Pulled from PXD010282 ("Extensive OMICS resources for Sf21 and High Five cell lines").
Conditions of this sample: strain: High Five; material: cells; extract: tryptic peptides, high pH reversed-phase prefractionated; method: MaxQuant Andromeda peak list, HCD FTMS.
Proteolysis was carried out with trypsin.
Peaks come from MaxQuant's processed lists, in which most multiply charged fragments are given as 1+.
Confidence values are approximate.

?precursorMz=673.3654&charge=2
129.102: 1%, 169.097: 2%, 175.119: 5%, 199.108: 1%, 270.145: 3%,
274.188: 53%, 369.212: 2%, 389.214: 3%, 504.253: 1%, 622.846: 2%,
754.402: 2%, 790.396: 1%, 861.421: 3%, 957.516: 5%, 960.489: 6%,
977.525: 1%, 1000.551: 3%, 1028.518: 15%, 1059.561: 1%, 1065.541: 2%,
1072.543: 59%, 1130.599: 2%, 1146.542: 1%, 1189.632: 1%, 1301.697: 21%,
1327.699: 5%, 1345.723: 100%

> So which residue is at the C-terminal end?
Arginine, written R.

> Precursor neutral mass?
A neutral mass of 1344.716 Da follows from (m/z − 1.00728) × 2.

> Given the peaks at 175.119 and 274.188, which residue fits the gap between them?
Between the peaks lies a gap of 99.069, matching valine (V), for which the residue mass is 99.068.

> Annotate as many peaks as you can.
- y1 +R, 175.119
- y2 +V, 274.188
- y3 +D, 389.214
- y8, 977.525
- y11 2+ +PAV, 622.846
- b2 +TP, 199.108
- b3 +A, 270.145
- b4 +V, 369.212
- b9, 957.516
- b10 +D, 1072.543
- y7-NH3, 861.421
- y8-NH3, 960.489
- y9-NH3, 1059.561
- y10-NH3, 1130.599
- parent, 1345.723
- int(PA), 169.097

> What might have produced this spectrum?
TPAVVAFRDDVR
Match probability: 99%

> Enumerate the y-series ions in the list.
y1, y2, y3, y8 and y11.

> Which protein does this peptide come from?
Hypoxia up-regulated protein 1 (LOC126910758, A0A9R0DNN6, Spodoptera frugiperda), residues 62 to 73; number of other genes with the same peptide: 2.